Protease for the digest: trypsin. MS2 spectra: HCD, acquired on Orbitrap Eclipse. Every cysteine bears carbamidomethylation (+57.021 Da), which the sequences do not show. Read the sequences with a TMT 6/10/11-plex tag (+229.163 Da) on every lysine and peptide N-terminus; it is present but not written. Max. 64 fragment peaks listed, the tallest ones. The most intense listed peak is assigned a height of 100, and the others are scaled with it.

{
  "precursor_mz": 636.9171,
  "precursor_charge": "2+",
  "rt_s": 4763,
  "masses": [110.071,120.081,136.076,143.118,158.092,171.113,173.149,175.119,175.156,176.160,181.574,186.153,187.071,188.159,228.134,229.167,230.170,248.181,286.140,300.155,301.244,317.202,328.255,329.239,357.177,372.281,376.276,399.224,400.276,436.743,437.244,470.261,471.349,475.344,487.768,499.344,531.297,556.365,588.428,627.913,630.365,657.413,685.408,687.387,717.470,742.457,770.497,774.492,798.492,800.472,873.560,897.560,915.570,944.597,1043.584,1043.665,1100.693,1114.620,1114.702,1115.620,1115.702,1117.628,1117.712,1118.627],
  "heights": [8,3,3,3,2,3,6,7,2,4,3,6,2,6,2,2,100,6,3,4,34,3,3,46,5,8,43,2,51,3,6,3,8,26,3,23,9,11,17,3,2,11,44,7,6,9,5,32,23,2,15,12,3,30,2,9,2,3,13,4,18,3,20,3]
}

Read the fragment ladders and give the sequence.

The precursor ion at m/z 636.9171 carries charge 2+, so its neutral mass is 1271.820 Da.

With water plus a proton (19.018) as the starting point, the y ladder from the C-terminus reads:
y1 376.276: +357.258 = K(+229.16)
y2 475.344: +99.068 = V
y3 588.428: +113.084 = L/I
y4 717.470: +129.042 = E
y5 774.492: +57.022 = G
y6 873.560: +99.068 = V
y7 944.597: +71.037 = A
Gap from the last y ion to MH+: 328.23 = V with the terminal +229.16

b series from the N-terminal end, starting value H+ (1.007):
b1 329.239: +328.232 = V with the terminal +229.16
b2 400.276: +71.037 = A
b3 499.344: +99.068 = V
b4 556.365: +57.021 = G
b5 685.408: +129.043 = E
b6 798.492: +113.084 = L/I
b7 897.560: +99.068 = V
From the last b ion to the whole peptide (MH+, less water): 357.26 = K(+229.16)

Assigned peptide VAVGEIVK, theoretical mass 1271.822 Da. Telling L from I takes more than these masses.

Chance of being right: 99%
Ion assignments:
ion	m/z
tag ion	230.170
b2	400.276
b1	329.239
b5	685.408
y1	376.276
a1	301.244
y5	774.492
y7	944.597
y2	475.344
b3	499.344
b6	798.492
y3	588.428
y6	873.560
b7	897.560
a5	657.413
b4	556.365
a3	471.349
a2	372.281
y4	717.470
int(AVGE)	357.177
a6	770.497
int(GEI)	300.155
int(VGE)	286.140
int(AV-28)	143.118
int(AV)	171.113
parent-18^2	627.913
int(GE)	187.071
int(AVG)	228.134
int(VGEI)	399.224
Further peaks fit a co-eluting peptide: SVDVGLQGLR, charge 2, m/z 636.88; its peaks: y1 175.119, b3 531.297, b4 630.365, b5 687.387, y7 742.457, b6 800.472